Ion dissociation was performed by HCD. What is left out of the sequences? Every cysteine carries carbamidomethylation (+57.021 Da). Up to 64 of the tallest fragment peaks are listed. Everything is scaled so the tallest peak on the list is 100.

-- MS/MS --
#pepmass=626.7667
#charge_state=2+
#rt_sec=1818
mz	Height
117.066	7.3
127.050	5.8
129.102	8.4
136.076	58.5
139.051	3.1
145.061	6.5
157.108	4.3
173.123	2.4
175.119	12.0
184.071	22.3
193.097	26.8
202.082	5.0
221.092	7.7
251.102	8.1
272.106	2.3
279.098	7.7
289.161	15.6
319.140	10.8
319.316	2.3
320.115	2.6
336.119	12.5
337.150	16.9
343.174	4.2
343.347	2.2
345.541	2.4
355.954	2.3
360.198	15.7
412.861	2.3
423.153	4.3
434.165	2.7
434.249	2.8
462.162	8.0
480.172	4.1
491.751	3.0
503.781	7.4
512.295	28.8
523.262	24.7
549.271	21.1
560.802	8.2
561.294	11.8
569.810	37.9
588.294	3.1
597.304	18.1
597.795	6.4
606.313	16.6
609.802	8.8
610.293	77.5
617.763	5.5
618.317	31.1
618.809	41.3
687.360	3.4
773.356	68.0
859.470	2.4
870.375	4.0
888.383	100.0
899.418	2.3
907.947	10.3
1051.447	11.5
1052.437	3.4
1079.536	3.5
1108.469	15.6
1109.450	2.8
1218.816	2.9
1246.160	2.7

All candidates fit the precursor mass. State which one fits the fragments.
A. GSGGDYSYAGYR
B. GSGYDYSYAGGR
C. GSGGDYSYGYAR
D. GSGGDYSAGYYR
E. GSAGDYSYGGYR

Result: B, GSGYDYSYAGGR. Count the b and y ions that match: 5 for A, 12 for B, 5 for C, 5 for D and 3 for E.

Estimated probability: 0.99
Peak assignments:
a2	117.066
b2-H2O	127.050
Y immonium	136.076
b2	145.061
y1-H2O	157.108
y1	175.119
b3-H2O	184.071
int(GY-CO)	193.097
b3	202.082
int(GY)	221.092
int(YS)	251.102
int(YD)	279.098
y3	289.161
int(GYD)	336.119
y4-NH3	343.174
y4	360.198
int(SGYD)	423.153
b5-H2O	462.162
b5	480.172
y5	523.262
y6	610.293
parent-H2O++	617.763
y7	773.356
y8-H2O	870.375
y8	888.383
y9	1051.447
y10	1108.469